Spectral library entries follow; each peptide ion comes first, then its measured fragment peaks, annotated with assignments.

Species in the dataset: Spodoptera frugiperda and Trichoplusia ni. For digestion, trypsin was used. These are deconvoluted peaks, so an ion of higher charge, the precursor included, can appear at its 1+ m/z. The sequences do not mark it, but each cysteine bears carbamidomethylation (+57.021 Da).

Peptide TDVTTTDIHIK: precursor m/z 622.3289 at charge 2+
pic 110.071 / 32 imm(H)
pic 120.081 / 11
pic 127.087 / 24
pic 129.066 / 15
pic 129.102 / 38 y1-18
pic 130.086 / 17 y1-17
pic 136.076 / 15
pic 147.113 / 34 y1
pic 155.081 / 16
pic 171.076 / 18
pic 173.128 / 9
pic 175.119 / 21
pic 181.061 / 39
pic 185.092 / 9
pic 189.087 / 18 a2
pic 197.128 / 17
pic 198.087 / 9
pic 199.071 / 25 b2-18
pic 201.123 / 14
pic 213.087 / 11
pic 214.155 / 16
pic 216.098 / 100
pic 217.082 / 65 b2
pic 225.123 / 9
pic 226.154 / 15
pic 227.102 / 13
pic 240.097 / 11
pic 242.150 / 25
pic 244.165 / 76
pic 245.076 / 17
pic 251.150 / 14
pic 260.197 / 17 y2
pic 270.108 / 14
pic 301.187 / 9
pic 316.149 / 9 b3
pic 322.187 / 10
pic 327.129 / 19
pic 344.156 / 36
pic 345.212 / 31
pic 353.181 / 30
pic 370.207 / 9
pic 397.256 / 15 y3
pic 460.239 / 10
pic 466.277 / 48
pic 486.293 / 21
pic 510.339 / 9 y4
pic 547.271 / 40
pic 565.347 / 9
pic 660.355 / 43
pic 669.319 / 11
pic 770.403 / 12
pic 771.389 / 24
pic 788.413 / 34
pic 827.461 / 13 y7
pic 901.498 / 41
pic 916.394 / 13
pic 928.511 / 15 y8
pic 1011.550 / 16
pic 1012.532 / 21
pic 1029.557 / 26
pic 1042.585 / 12
pic 1177.601 / 9
pic 1243.644 / 9 prec
pic 1594.815 / 12
Estimated probability: 99%

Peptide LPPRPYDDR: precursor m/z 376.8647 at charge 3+
pic 110.072 / 14
pic 112.087 / 4 imm(R-17)
pic 113.071 / 4
pic 115.087 / 6
pic 116.071 / 3
pic 120.081 / 13
pic 126.055 / 3
pic 129.103 / 9
pic 130.087 / 7
pic 143.082 / 3
pic 147.113 / 8
pic 157.108 / 2 y1-18
pic 157.134 / 3
pic 158.092 / 4 y1-17
pic 169.134 / 4
pic 175.119 / 46 y1
pic 183.149 / 17 a2
pic 185.104 / 7
pic 194.129 / 4
pic 195.113 / 5 PP internal
pic 209.104 / 5
pic 211.144 / 5 b2
pic 221.128 / 14
pic 227.102 / 3
pic 237.135 / 7
pic 249.124 / 2
pic 254.162 / 23 PR internal
pic 261.146 / 3
pic 271.122 / 5
pic 288.148 / 4
pic 290.146 / 77 y2
pic 305.185 / 4
pic 334.187 / 2
pic 351.214 / 3 PPR internal
pic 373.208 / 8
pic 381.200 / 2
pic 389.194 / 3
pic 405.174 / 2 y3
pic 406.230 / 5
pic 415.195 / 2
pic 417.191 / 4
pic 450.206 / 3
pic 518.239 / 10
pic 525.279 / 3
pic 543.289 / 3
pic 543.293 / 3
pic 545.231 / 5
pic 546.234 / 15
pic 555.324 / 21
pic 614.326 / 9
pic 629.304 / 32 PRPYD internal
pic 652.378 / 8
pic 654.357 / 3
pic 665.289 / 29 y5
pic 726.358 / 16 PPRPYD internal
pic 744.331 / 11 PRPYDD internal
pic 762.345 / 3
pic 804.365 / 2 y6-17
pic 821.391 / 5 y6
pic 841.383 / 6
pic 901.418 / 8 y7-17
pic 918.443 / 100 y7
pic 998.471 / 6 y8-17
pic 1015.496 / 44 y8
Estimated probability: 99%

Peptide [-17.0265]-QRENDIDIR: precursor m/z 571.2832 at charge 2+
pic 110.072 / 5
pic 112.087 / 3 imm(R-17)
pic 113.071 / 1
pic 115.087 / 3
pic 116.071 / 2
pic 120.081 / 14
pic 129.066 / 2
pic 129.102 / 4
pic 130.086 / 2
pic 136.076 / 4
pic 147.113 / 3
pic 156.113 / 3
pic 157.108 / 1 y1-18
pic 158.092 / 8 y1-17
pic 175.119 / 35 y1
pic 185.165 / 2
pic 190.098 / 3
pic 200.103 / 3
pic 201.123 / 3
pic 209.091 / 2
pic 213.160 / 2
pic 221.129 / 3
pic 226.118 / 2
pic 231.113 / 9
pic 235.143 / 1
pic 240.147 / 1 a2
pic 249.123 / 8
pic 251.114 / 3 b2-17
pic 262.155 / 2
pic 268.141 / 5 b2
pic 271.176 / 7 y2-17
pic 288.203 / 100 y2
pic 305.161 / 12
pic 319.172 / 4
pic 322.188 / 2
pic 378.181 / 2
pic 380.155 / 1 b3-17
pic 403.231 / 3 y3
pic 406.209 / 3
pic 511.226 / 1 b4
pic 516.315 / 4 y4
pic 526.279 / 4
pic 529.235 / 1
pic 535.259 / 2
pic 552.293 / 2
pic 553.282 / 4
pic 554.274 / 5
pic 592.199 / 2
pic 609.228 / 3 b5-17
pic 626.253 / 24 b5
pic 631.349 / 5
pic 665.271 / 2
pic 702.390 / 5
pic 739.339 / 3 b6
pic 745.380 / 2 y6
pic 752.303 / 4
pic 756.363 / 3
pic 782.379 / 6
pic 815.474 / 2
pic 849.319 / 2
pic 854.364 / 49 b7
pic 866.344 / 5
pic 874.426 / 2 y7
pic 927.416 / 2
Estimated probability: 99%